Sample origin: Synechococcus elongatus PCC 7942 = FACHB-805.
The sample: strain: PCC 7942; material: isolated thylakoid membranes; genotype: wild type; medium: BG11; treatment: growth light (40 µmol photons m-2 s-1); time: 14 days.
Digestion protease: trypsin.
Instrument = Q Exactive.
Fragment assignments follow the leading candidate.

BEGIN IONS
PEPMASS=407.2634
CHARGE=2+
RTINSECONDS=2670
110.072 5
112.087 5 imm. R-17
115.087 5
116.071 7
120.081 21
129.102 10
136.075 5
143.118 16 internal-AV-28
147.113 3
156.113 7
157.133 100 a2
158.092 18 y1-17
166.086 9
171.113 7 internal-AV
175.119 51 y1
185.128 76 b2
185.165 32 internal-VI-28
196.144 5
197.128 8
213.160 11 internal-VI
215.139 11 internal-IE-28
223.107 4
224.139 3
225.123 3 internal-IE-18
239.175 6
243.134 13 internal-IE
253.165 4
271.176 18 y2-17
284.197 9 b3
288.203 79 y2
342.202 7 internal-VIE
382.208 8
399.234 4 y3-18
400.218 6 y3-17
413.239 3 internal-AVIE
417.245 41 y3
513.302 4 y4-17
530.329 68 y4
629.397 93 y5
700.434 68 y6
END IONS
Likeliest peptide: LAVIELR, 99%
Mass error: +0.3 ppm; Intensity explained: 87%; Protein's organism: Synechococcus elongatus; Precursor neutral mass: 812.512 Da; Order not shown by the fragments: none